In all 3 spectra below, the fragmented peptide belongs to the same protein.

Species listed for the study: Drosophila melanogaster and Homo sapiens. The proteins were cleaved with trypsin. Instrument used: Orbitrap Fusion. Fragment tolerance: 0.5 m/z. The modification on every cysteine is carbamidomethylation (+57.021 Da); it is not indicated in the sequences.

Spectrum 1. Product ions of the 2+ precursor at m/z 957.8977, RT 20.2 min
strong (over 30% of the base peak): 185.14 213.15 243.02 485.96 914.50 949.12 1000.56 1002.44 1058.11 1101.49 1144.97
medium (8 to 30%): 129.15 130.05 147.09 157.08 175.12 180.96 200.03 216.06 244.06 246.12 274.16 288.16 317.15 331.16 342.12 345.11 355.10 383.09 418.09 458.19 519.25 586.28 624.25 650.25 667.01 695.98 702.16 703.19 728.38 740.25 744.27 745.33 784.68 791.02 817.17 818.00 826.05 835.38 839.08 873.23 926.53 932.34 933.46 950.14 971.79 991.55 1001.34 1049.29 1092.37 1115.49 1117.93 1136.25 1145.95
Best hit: RWDEDDDMSDMTTAVK
Estimated probability: 0.99
Interpreted peaks: 129.15 -> a_1 or y_1-H2O, 147.09 -> y_1, 246.12 -> y_2, 317.15 -> y_3, 418.09 -> y_4, 458.19 -> b_3, 519.25 -> y_5, 650.25 -> y_6, 702.16 -> b_5, 817.17 -> b_6, 835.38 -> y_8-NH3 or b_14^2+, 914.50 -> b_7-H2O, 932.34 -> b_7, 949.12 -> prec-H2O^2+

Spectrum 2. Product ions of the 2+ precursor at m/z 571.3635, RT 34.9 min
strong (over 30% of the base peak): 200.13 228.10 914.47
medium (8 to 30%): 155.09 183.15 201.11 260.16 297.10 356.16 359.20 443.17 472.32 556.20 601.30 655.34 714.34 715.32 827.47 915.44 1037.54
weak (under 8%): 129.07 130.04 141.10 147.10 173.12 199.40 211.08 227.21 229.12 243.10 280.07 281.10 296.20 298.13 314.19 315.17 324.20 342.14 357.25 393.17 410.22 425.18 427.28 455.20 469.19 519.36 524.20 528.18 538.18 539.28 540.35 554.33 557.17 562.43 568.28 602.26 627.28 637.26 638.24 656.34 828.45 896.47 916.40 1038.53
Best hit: NLSILELVLK
Estimated probability: 0.99
Interpreted peaks: 129.07 -> y_1-H2O, 147.10 -> y_1, 200.13 -> a_2, 211.08 -> b_2-NH3, 228.10 -> b_2, 243.10 -> y_2-NH3, 260.16 -> y_2, 297.10 -> b_3-H2O, 315.17 -> b_3, 342.14 -> y_3-NH3, 359.20 -> y_3, 410.22 -> b_4-H2O, 455.20 -> y_4-NH3, 472.32 -> y_4, 524.20 -> b_5-NH3, 562.43 -> prec-H2O^2+, 601.30 -> y_5, 602.26 -> y_5 13C, 714.34 -> y_6, 715.32 -> y_6 13C, 827.47 -> y_7, 828.45 -> y_7 13C, 896.47 -> y_8-H2O, 914.47 -> y_8, 915.44 -> y_8 13C

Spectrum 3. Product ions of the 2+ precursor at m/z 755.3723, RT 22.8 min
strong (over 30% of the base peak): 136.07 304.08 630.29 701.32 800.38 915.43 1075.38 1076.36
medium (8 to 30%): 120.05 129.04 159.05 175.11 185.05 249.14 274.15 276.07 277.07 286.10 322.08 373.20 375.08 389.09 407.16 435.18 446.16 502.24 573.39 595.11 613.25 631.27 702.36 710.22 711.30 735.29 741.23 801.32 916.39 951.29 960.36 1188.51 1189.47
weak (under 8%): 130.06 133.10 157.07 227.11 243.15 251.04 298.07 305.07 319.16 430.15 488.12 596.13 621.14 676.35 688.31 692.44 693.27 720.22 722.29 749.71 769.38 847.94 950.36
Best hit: ASYLCDVAGAEVVR
Estimated probability: 0.99
Interpreted peaks: 136.07 -> Imm-Y, 157.07 -> y_1-H2O, 159.05 -> b_2, 175.11 -> y_1, 274.15 -> y_2, 304.08 -> b_3-H2O, 322.08 -> b_3, 373.20 -> y_3, 407.16 -> a_4, 435.18 -> b_4, 502.24 -> y_4, 573.39 -> y_5, 595.11 -> b_5, 613.25 -> y_6-NH3, 630.29 -> y_6, 631.27 -> y_6 13C, 676.35 -> y_12^2+, 701.32 -> y_7, 702.36 -> y_7 13C, 710.22 -> b_6, 800.38 -> y_8, 801.32 -> y_8 13C, 915.43 -> y_9, 916.39 -> y_9 13C, 1075.38 -> y_10, 1076.36 -> y_10 13C, 1188.51 -> y_11, 1189.47 -> y_11 13C

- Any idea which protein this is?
  Nuclear RNA export factor 1 (sbr, Q9U1H9, Drosophila melanogaster).

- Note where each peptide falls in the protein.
  RWDEDDDMSDMTTAVK (71-86), NLSILELVLK (303-312), ASYLCDVAGAEVVR (364-377).

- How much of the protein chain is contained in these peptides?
  6%, that is 40 of 672 residues.